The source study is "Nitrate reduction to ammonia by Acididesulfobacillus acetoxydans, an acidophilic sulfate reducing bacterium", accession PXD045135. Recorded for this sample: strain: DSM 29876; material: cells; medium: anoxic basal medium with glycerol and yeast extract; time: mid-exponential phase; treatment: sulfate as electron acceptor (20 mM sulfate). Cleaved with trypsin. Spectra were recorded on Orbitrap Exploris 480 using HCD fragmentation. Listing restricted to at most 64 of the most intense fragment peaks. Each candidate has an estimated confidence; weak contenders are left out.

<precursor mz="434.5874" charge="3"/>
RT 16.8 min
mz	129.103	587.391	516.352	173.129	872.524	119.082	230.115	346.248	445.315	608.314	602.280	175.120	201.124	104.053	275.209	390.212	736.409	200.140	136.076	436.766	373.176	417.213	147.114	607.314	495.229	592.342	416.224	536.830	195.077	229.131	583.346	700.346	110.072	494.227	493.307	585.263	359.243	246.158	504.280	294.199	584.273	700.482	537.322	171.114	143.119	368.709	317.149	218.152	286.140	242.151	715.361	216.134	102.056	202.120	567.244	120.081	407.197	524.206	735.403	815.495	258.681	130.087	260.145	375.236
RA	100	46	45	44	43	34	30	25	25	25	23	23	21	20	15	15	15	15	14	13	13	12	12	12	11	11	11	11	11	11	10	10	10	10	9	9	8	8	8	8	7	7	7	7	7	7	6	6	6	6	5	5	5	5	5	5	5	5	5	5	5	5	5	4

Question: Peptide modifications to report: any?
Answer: No reportable modification.

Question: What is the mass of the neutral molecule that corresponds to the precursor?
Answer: Result 1300.740 Da; calc: (m/z − 1.00728) × 3.

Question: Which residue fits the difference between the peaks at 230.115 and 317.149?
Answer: Delta = 87.034; match: serine (S) (residue mass 87.032).

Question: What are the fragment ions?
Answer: 129.103 (y1-H2O), 130.087 (y1-NH3), 147.114 (y1), 202.120 (a2), 230.115 (b2), 242.151 (AAV internal), 258.681 (y5++), 275.209 (y2), 286.140 (LGD internal), 294.199 (y6++), 317.149 (b3), 346.248 (y3), 373.176 (SLGD internal), 436.766 (y9++), 445.315 (y4), 493.307 (y10++), 516.352 (y5), 536.830 (y11++), 584.273 (b6-H2O), 587.391 (y6), 592.342 (y12-NH3++), 602.280 (b6), 700.482 (y7), 715.361 (b7), 815.495 (y8), 872.524 (y9)

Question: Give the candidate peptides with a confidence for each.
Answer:
1) TQSLGDIAAVAKK, 0.99

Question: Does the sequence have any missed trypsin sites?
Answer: Yes: after K12 (1 in all).

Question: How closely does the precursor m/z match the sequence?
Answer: That is an error of +4.1 ppm, since the calculated m/z is 434.5856.